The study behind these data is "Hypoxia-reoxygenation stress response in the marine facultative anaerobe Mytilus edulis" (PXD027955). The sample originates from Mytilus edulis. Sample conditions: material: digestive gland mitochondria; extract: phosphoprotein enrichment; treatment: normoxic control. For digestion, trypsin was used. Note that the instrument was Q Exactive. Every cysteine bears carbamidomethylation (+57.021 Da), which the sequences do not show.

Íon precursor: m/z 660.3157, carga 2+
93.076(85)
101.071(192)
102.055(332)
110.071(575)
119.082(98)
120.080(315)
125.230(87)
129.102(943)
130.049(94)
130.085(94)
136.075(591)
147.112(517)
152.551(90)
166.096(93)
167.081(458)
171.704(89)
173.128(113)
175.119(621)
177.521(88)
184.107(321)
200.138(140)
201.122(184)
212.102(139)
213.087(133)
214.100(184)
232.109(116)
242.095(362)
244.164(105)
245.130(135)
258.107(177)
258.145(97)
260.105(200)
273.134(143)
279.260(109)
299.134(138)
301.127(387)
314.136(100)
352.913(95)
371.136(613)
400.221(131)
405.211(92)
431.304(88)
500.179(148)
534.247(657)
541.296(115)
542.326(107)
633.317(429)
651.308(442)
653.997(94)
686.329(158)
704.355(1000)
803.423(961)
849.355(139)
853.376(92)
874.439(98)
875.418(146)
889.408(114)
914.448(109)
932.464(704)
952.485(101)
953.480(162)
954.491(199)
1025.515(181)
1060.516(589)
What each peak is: 175.12: y1, 405.21: y3, 534.25: y4, 633.32: y5, 704.36: y6, 803.42: y7, 932.46: y8, 1060.52: y9, 260.11: b2, 914.45: y8-H2O, 242.10: b2-H2O, 371.14: b3-NH3, 500.18: b4-NH3, 101.07: a1, 232.11: a2, 651.31: precursor-H2O++, 258.11: int(QE), 102.06: imm. E
Interpretation: QMQEVAVETER
Match confidence: firm, 99%
Runners-up: n/a
Calculated monoisotopic mass: 1318.6187 Da; Error: -1.4 ppm; Bonds covered: 8 of 10; Stretches of unproven order: Q1-M2, T9-E10